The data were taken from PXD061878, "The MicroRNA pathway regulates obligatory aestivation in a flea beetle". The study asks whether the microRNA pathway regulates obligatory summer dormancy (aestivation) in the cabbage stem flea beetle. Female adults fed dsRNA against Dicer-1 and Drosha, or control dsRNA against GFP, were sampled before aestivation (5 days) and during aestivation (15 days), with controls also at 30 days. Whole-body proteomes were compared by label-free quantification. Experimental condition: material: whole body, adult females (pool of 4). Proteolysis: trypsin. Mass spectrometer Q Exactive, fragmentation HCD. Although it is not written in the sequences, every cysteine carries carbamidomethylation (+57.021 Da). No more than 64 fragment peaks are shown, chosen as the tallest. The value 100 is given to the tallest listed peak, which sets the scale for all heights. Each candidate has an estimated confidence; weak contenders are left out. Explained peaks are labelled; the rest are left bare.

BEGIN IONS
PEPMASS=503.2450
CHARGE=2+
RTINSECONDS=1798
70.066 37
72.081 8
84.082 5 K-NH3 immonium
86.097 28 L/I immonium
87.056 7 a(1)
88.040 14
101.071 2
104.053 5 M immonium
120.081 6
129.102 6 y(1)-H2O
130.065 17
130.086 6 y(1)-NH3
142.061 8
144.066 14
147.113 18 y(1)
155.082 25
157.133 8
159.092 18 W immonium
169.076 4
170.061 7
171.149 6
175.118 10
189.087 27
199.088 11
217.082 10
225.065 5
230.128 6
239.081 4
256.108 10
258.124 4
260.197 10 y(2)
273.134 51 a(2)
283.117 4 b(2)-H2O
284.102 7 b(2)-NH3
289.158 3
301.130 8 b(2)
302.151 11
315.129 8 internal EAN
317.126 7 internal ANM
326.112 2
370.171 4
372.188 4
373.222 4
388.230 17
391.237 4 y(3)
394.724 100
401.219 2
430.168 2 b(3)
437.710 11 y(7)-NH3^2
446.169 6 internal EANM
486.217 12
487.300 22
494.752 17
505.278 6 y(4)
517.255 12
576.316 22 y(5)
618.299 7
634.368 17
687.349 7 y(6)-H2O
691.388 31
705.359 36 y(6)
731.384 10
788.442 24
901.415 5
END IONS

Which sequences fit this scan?
NWEANMIK (confidence 0.99)
Apparently also in the isolation window: DTPGFVVNR, charge 2, m/z 502.76; its peaks: 175.118: y(1), 217.082: b(2), 388.230: y(3), 487.300: y(4), 634.368: y(5), 691.388: y(6), 788.442: y(7)